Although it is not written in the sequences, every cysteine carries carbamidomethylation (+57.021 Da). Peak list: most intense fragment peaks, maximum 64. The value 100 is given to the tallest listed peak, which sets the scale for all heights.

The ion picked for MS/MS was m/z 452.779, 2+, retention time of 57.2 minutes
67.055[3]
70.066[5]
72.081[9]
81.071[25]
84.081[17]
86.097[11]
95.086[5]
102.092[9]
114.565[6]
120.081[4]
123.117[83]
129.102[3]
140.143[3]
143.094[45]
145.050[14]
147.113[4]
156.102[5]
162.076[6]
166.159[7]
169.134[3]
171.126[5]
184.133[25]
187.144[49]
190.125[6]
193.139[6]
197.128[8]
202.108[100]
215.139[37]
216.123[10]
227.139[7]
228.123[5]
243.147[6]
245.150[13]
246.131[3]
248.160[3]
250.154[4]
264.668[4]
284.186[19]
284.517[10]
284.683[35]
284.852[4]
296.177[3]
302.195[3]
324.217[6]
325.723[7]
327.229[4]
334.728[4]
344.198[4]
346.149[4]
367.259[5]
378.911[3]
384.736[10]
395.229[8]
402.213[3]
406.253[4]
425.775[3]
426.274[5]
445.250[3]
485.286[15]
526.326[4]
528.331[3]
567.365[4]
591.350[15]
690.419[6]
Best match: TLVPVFTK - 0.99
Formula: C44H73N9O11
Bonds covered: 5 of 7
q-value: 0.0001
Species: Ectocarpus siliculosus
Measured neutral mass: 903.543 Da
Residues the ladder does not order: T1-L2, P4-V5
Ions assigned: imm(P) 70.07, imm(V) 72.08, imm(K-NH3) 84.08, imm(L/I) 86.10, imm(F) 120.08, y1-H2O 129.10, y1 147.11, a2 187.14, b2-H2O 197.13, b2 215.14, y2 248.16, y5++ 296.18, internal PVF 344.20, y3 395.23, y5 591.35, y6 690.42

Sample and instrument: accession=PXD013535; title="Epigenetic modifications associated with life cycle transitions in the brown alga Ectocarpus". The sample was obtained from Ectocarpus siliculosus. Sample conditions: strain: Ec32; material: histones from isolated nuclei; extract: acid-extracted histones, SDS-PAGE gel band, protease digest. Proteolysis was carried out with trypsin. The instrument in this experiment was Q Exactive HF-X; ions were fragmented by HCD.